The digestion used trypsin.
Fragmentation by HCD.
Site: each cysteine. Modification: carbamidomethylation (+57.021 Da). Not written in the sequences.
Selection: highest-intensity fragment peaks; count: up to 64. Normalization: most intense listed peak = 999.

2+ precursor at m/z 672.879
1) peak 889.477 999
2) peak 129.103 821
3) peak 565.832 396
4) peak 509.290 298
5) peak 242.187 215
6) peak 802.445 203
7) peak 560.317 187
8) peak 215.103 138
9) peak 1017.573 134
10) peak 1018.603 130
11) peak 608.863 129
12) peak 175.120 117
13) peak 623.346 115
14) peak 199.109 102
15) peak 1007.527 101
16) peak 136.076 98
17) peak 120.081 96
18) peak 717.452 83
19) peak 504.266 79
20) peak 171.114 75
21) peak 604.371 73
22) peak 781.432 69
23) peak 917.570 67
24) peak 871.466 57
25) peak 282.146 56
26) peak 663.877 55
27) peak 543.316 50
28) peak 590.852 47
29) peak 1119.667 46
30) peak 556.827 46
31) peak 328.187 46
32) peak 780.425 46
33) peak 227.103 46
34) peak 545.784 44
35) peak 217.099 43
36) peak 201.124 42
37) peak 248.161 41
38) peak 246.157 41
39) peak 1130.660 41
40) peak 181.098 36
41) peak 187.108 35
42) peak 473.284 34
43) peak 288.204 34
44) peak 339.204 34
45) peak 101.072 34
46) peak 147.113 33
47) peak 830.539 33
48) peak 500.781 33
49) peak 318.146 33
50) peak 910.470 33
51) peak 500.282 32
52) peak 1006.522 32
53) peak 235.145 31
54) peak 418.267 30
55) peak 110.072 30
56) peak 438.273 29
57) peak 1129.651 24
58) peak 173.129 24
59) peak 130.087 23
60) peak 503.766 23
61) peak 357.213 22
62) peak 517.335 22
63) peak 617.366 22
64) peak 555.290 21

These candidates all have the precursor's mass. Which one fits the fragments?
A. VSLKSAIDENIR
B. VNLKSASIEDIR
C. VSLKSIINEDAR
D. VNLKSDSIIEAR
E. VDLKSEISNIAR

VDLKSEISNIAR, choice E.

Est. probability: 0.99
Annotated peaks: 889.48 [y8]; 565.83 [y10 2+]; 509.29 [y9 2+]; 242.19 [int LK]; 802.45 [y7]; 560.32 [y5]; 215.10 [b2]; 1017.57 [y9]; 175.12 [y1]; 623.35 [y11 2+]; 871.47 [y8-H2O]; 663.88 [precursor-H2O 2+]; 543.32 [b5]; 556.83 [y10-H2O 2+]; 328.19 [b3]; 201.12 [int IS]; 246.16 [y2]; 1130.66 [y10]; 187.11 [a2]; 473.28 [y4]; 500.78 [y9-NH3 2+]; 500.28 [y9-H2O 2+]; 438.27 [b4-H2O]; 173.13 [int IS-CO]; 357.21 [int DLK]